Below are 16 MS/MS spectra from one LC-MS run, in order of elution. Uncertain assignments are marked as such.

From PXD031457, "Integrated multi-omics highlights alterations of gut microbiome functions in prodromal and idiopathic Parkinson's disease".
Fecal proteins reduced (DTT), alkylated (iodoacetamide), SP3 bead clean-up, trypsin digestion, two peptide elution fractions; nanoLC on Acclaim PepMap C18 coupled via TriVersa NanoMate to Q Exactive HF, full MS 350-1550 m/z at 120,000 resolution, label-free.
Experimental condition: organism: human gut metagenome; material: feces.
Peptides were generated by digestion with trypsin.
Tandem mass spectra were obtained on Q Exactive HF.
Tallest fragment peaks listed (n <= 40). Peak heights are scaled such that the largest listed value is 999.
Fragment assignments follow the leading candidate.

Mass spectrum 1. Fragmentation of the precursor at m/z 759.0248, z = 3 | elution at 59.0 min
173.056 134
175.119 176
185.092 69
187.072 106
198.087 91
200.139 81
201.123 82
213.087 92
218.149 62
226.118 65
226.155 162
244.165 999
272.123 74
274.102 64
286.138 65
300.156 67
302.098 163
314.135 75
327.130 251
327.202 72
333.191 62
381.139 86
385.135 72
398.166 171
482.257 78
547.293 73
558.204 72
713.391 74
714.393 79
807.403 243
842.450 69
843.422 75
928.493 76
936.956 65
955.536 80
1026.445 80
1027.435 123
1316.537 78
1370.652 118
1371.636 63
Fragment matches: {"y2": 244.165, "y15++": 807.403, "y18++": 936.956, "b2": 173.056, "b3": 302.098, "y2-H2O": 226.155, "b4-H2O": 385.135, "a3": 274.102, "internal DLG": 286.138, "internal PTD": 314.135, "internal PTDED": 558.204}
Candidates, best first:
1. N(deam)GETTSAPTDEDKQDLGSAIPK (confidence 85%)
PTMs: deamidation on N1 | Formula: C93H151N25O41 | Calculated monoisotopic mass: 2274.0499 Da | Matched intensity: 44%

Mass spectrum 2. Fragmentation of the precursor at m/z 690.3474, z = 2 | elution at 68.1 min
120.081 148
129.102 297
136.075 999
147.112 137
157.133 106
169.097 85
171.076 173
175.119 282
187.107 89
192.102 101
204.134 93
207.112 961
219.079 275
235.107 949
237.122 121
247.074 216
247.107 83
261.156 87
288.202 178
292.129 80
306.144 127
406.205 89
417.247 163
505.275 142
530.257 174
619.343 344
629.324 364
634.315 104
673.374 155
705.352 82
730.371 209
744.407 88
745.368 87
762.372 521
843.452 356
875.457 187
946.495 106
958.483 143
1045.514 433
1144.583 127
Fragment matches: {"y1": 175.119, "y2": 288.202, "y3": 417.247, "y5": 629.324, "y6": 730.371, "y7": 843.452, "y8": 958.483, "y9": 1045.514, "y10": 1144.583, "b2": 235.107, "a2": 207.112, "internal VS-H2O": 169.097, "internal VS": 187.107, "imm(Y)": 136.075}
Candidates, best first:
1. AYVSDLTPDEIR selected as M+1 (confidence 99%)
PTMs: none | Formula: C60H95N15O22 | Calculated monoisotopic mass: 1377.6776 Da | Matched intensity: 56%

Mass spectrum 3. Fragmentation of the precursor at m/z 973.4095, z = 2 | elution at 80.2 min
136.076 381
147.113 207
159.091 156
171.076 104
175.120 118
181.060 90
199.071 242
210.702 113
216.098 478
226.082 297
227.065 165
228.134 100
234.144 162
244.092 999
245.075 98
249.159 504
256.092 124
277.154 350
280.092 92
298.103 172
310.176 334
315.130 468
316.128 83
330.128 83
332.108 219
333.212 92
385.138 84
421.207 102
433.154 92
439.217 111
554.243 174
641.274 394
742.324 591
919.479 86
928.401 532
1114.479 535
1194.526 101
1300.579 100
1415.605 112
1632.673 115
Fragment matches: {"y1": 147.113, "y2": 310.176, "y3": 439.217, "y4": 554.243, "y5": 641.274, "y6": 742.324, "y7": 928.401, "y8": 1114.479, "y10": 1300.579, "y11": 1415.605, "b2": 244.092, "b3": 315.130, "y3-H2O": 421.207, "b2-H2O": 226.082, "b2-NH3": 227.065, "b3-NH3": 298.103, "b4-NH3": 385.138, "a2": 216.098, "internal EN(deam)": 245.075, "internal SEN(deam)": 332.108, "internal TSDE": 433.154, "imm(Y)": 136.076, "imm(W)": 159.091}
Candidates, best first:
1. NEASEN(deam)SVWWTSDEYK (confidence 99%)
PTMs: deamidation on N6 | Formula: C85H116N20O33 | Calculated monoisotopic mass: 1944.8014 Da | Matched intensity: 73%

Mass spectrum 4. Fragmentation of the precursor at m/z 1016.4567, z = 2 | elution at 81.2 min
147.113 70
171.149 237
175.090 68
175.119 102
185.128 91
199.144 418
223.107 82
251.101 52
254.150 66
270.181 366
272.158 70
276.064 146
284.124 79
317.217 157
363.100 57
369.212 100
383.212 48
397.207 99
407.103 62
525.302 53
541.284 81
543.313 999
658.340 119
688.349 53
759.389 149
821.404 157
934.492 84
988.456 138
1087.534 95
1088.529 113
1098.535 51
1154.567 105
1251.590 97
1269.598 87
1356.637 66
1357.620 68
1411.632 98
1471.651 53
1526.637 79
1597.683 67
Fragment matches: {"y1": 147.113, "y3": 317.217, "y5": 543.313, "y6": 658.340, "y7": 821.404, "y8": 934.492, "y10": 1154.567, "y11": 1269.598, "y12": 1356.637, "y13": 1471.651, "b2": 199.144, "b3": 270.181, "y5-H2O": 525.302, "y11-H2O": 1251.590, "b4-H2O": 383.212, "a2": 171.149, "internal C(cam)D": 276.064, "internal PEG": 284.124, "internal PEGI": 397.207, "internal MC(cam)D": 407.103}
Candidates, best first:
1. VVAMC(cam)DSN(deam)GYIYDPEGIK (confidence 98%)
PTMs: carbamidomethylation on C5 and deamidation on N8 | Formula: C88H134N20O31S2 | Calculated monoisotopic mass: 2030.8965 Da | Matched intensity: 68%

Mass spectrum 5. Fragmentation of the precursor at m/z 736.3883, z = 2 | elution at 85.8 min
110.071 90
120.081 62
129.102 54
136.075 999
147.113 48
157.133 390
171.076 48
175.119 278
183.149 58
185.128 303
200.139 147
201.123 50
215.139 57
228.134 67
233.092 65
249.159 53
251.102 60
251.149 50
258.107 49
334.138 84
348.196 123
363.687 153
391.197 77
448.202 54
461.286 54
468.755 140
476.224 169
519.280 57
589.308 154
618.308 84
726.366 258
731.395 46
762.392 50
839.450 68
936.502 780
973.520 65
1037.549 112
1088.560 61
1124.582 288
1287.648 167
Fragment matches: {"y1": 147.113, "y1-H2O": 129.102, "prec-NH3++": 726.366, "imm(F)": 120.081}
Candidates, best first:
1. KLFVVDAFC(cam)GANK selected as M+3 (confidence 50%)
2. VGDEVQLLGLGEDK (confidence 25%)
The evidence is split between these peptides.

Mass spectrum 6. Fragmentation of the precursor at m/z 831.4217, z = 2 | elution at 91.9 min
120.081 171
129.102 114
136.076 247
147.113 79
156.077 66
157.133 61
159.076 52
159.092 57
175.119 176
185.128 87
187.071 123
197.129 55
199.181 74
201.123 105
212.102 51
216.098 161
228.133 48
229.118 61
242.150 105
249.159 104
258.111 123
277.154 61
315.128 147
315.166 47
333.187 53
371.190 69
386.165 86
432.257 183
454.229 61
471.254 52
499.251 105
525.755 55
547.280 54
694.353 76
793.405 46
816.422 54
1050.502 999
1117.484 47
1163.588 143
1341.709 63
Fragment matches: {"y1": 175.119, "y3": 333.187, "y4": 432.257, "y5": 547.280, "y6": 694.353, "y9": 1050.502, "y9++": 525.755, "y10": 1163.588, "b2": 185.128, "b3": 242.150, "b5": 499.251, "a2": 157.133, "a5": 471.254, "internal SA": 159.076, "internal NL": 228.133, "internal GE(me)N": 315.128, "internal E(me)NL": 371.190, "internal AGE(me)N": 386.165, "imm(F)": 120.081}
Candidates, best first:
1. IAGE(me)NLPC(cam)VFDVSAR (confidence 75%)

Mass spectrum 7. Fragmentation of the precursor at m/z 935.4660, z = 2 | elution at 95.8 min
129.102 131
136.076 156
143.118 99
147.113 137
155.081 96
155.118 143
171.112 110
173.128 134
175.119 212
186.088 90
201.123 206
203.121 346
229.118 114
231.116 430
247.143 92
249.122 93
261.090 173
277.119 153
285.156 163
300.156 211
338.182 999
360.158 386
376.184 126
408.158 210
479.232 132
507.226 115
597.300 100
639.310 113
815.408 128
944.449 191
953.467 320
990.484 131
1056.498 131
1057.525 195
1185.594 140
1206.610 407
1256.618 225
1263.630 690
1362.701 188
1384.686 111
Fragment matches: {"y1": 175.119, "y5": 597.300, "y7": 815.408, "y8": 944.449, "y9": 1057.525, "y10": 1185.594, "y11": 1256.618, "y12": 1384.686, "b2": 171.112, "b3": 285.156, "b4-H2O": 338.182, "a2": 143.118, "imm(Y)": 136.076}
Candidates, best first:
1. GLNAEQAQIEAFYASTR selected as M+1 (confidence 99%)
PTMs: none | Formula: C81H125N23O28 | Calculated monoisotopic mass: 1867.9064 Da | Matched intensity: 34%

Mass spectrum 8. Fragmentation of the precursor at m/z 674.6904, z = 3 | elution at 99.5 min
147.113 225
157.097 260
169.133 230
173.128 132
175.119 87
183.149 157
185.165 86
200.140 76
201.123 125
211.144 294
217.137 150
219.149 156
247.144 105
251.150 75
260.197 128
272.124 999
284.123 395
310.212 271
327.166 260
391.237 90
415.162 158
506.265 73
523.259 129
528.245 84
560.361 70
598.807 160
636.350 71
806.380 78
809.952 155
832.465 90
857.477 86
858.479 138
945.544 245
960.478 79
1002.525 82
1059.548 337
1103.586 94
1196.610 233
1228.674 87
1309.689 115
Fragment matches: {"y1": 147.113, "y2": 260.197, "y3": 391.237, "y4": 506.265, "y10": 1002.525, "y11": 1059.548, "y12": 1196.610, "y12++": 598.807, "y13": 1309.689, "y16++": 809.952, "b2": 157.097, "b3": 272.124, "internal PL-CO": 183.149, "internal PL": 211.144, "internal LH": 251.150, "internal PAD": 284.123, "internal PLV": 310.212, "internal PADM": 415.162, "internal PADMI": 528.245}
Candidates, best first:
1. VGDMPLVLHGGTGIPADMIK selected as M+1 (confidence 99%)
PTMs: none | Formula: C89H149N23O26S2 | Calculated monoisotopic mass: 2020.0486 Da | Matched intensity: 63%

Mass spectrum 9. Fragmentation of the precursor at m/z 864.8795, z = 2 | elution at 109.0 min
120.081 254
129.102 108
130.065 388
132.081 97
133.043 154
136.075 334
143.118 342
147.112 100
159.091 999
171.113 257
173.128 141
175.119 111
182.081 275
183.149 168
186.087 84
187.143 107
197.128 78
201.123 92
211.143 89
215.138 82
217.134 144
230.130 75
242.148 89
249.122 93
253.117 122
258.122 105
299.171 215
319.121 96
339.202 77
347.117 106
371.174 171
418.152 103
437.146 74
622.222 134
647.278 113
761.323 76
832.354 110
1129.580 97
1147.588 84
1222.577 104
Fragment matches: {"y1": 182.081, "y2": 253.117, "b2": 171.113, "b3": 299.171, "a2": 143.118, "internal PI-CO": 183.149, "internal NA": 186.087, "internal PI": 211.143, "internal WA-CO": 230.130, "internal IQ": 242.148, "internal WA": 258.122, "internal C(cam)W-CO": 319.121, "internal IQP": 339.202, "internal C(cam)W": 347.117, "internal PIC(cam)": 371.174, "internal AC(cam)W": 418.152, "internal C(cam)FE": 437.146, "internal PIC(cam)FEN": 761.323, "imm(F)": 120.081, "imm(C(cam))": 133.043, "imm(Y)": 136.075, "imm(W)": 159.091}
Candidates, best first:
1. GIQPIC(cam)FENAC(cam)WAY (confidence 55%)

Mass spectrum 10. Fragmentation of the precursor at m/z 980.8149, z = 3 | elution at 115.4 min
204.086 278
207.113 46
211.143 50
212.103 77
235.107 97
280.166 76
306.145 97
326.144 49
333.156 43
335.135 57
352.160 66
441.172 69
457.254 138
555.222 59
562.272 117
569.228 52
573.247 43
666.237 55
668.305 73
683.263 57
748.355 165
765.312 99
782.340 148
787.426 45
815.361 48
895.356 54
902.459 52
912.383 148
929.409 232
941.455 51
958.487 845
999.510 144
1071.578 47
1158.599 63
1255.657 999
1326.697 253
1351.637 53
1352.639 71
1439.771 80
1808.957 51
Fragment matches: {"y4": 457.254, "y17++": 958.487, "b2": 235.107, "b3": 306.145, "a2": 207.113}
Candidates, best first:
1. YAAIQSGIMSTIHAYTGDQMILDGPQR selected as M+3 (confidence 30%)

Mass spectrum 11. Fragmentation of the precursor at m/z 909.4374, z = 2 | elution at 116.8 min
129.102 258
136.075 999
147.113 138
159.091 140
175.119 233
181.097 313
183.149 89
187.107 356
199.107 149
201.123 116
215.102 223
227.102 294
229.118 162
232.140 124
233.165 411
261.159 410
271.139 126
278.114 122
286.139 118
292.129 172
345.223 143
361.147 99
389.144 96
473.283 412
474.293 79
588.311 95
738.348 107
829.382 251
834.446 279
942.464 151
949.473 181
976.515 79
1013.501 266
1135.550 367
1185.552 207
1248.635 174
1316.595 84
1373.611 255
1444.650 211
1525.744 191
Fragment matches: {"y1": 175.119, "y3": 345.223, "y4": 473.283, "y5": 588.311, "y7": 834.446, "y8": 949.473, "y9": 1135.550, "y10": 1248.635, "y13": 1525.744, "b2": 292.129, "b4-NH3": 389.144, "internal VD-CO": 187.107, "internal VD": 215.102, "internal GGY": 278.114, "imm(Y)": 136.075, "imm(W)": 159.091}
Candidates, best first:
1. YQGGYIWDFVDQGLR selected as M+1 (confidence 50%)
2. YQGGYIWDFVDQGIR selected as M+1 (confidence 50%)
These differ only by I and L, which have the same mass.

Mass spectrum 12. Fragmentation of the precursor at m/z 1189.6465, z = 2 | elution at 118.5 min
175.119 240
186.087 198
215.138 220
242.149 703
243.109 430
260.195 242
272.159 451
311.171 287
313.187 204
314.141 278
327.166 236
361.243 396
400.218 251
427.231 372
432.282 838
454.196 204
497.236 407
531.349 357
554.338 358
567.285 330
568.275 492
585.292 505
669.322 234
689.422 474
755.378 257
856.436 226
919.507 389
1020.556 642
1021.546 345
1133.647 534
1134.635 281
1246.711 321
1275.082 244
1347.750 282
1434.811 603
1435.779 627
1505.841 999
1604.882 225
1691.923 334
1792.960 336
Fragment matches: {"y2": 260.195, "y3": 361.243, "y4": 432.282, "y5": 531.349, "y7": 689.422, "y9": 919.507, "y10": 1020.556, "y11": 1133.647, "y12": 1246.711, "y13": 1347.750, "y14": 1434.811, "y15": 1505.841, "y16": 1604.882, "y17": 1691.923, "y18": 1792.960, "b3": 272.159, "b4": 400.218, "b6": 585.292, "b5-NH3": 497.236, "b6-H2O": 567.285, "b6-NH3": 568.275, "b7-NH3": 669.322, "b8-H2O": 755.378, "internal NA": 186.087, "internal TL": 215.138, "internal LQ": 242.149, "internal QN": 243.109, "internal ALQ": 313.187, "internal ALQN": 427.231}
Candidates, best first:
1. SALQNATSVASTLLTTESAVATIK selected as M+1 (confidence 99%)
PTMs: none | Formula: C101H177N27O38 | Calculated monoisotopic mass: 2376.2748 Da | Matched intensity: 78%

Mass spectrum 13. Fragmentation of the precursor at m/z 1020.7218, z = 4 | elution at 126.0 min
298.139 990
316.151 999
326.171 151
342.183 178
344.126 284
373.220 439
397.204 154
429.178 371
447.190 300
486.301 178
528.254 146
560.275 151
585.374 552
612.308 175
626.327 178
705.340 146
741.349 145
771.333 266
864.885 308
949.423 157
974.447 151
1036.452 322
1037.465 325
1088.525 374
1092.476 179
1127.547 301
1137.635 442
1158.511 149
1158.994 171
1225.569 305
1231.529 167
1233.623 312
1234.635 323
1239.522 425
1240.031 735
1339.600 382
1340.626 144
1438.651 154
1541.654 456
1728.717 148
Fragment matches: {"y3": 373.220, "y4": 486.301, "y5": 585.374, "y9": 1088.525, "y10": 1225.569, "y11": 1339.600, "y13": 1541.654, "y13++": 771.333, "y17++": 1036.452, "y20++": 1239.522, "b3": 316.151, "b4": 447.190, "b5": 560.275, "b3-H2O": 298.139, "b4-H2O": 429.178, "internal PML": 342.183, "internal DPM": 344.126, "internal PMLANV": 626.327, "y20++ M+1": 1240.031}
Candidates, best first:
1. DVTMISLVDPMLANVYDQGTWWSDNHNNC(cam)DVITPR selected as M+3 (confidence 85%)
PTMs: carbamidomethylation on C29 | Formula: C176H266N48O58S3 | Calculated monoisotopic mass: 4075.8503 Da | Matched intensity: 64%

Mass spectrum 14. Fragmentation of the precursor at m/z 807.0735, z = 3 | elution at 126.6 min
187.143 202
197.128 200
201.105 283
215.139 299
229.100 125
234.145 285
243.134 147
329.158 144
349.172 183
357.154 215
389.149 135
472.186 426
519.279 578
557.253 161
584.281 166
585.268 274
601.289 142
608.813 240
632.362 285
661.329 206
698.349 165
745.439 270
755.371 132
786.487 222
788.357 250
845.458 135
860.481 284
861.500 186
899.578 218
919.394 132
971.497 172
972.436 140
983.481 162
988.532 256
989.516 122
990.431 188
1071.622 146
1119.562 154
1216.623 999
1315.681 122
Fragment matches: {"y2": 234.145, "y3": 349.172, "y5": 519.279, "y6": 632.362, "y7": 745.439, "y8": 860.481, "y9": 988.532, "y10": 1119.562, "y11": 1216.623, "y11++": 608.813, "y12": 1315.681, "b3": 329.158, "b8": 788.357, "b9": 919.394, "b10": 990.431, "y9-NH3": 971.497, "b6-H2O": 584.281, "b10-H2O": 972.436, "internal VP": 197.128, "internal PM-CO": 201.105, "internal PM": 229.100, "internal ADMA": 389.149, "internal PMQD": 472.186, "internal PMQDL": 585.268, "internal PMQDLL": 698.349}
Candidates, best first:
1. AAWSSVADMAIVPMQDLLGLDSK selected as M+1 (confidence 99%)
PTMs: none | Formula: C106H172N26O34S2 | Calculated monoisotopic mass: 2417.1971 Da | Matched intensity: 71%

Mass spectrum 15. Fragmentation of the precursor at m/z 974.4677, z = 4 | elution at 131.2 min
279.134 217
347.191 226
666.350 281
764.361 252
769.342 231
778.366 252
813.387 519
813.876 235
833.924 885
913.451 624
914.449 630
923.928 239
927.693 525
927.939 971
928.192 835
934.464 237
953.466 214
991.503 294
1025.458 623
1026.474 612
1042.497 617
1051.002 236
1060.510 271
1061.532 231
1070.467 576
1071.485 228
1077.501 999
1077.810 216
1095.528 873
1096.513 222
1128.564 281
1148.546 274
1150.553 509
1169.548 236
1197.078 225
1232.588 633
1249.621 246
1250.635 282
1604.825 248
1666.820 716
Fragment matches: {"y3": 347.191, "y10": 1095.528, "y11": 1232.588, "y20++": 1077.501, "y21+++": 764.361, "y35++++": 927.693, "y35++++ M+1": 927.939, "y35++++ M+2": 928.192}
Candidates, best first:
1. SVPPAITADTGMDVFTHALESYVSTAHNEFSSALAEK selected as M+1 (confidence 55%)

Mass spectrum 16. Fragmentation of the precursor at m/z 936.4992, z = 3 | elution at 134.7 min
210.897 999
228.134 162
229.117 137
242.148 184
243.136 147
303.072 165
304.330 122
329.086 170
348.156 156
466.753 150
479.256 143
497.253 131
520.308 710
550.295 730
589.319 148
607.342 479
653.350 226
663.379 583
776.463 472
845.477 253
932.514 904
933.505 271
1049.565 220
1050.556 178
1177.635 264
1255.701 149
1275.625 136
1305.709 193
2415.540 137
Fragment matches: {"y4": 520.308, "y5": 607.342, "y8": 932.514, "y8++": 466.753, "y11": 1275.625, "b2": 229.117, "b4": 479.256, "b5": 550.295, "b6": 663.379, "b7": 776.463, "b9": 1049.565, "b10": 1177.635, "b10++": 589.319, "b11++": 653.350, "internal IN": 228.134, "internal LQ": 242.148, "internal SPY": 348.156}
Candidates, best first:
1. DIIHAILC(cam)LQQIINNDPEVSPYLK selected as M+1 (confidence 99%)
PTMs: carbamidomethylation on C8 | Formula: C126H204N32O38S | Calculated monoisotopic mass: 2805.4735 Da | Matched intensity: 67%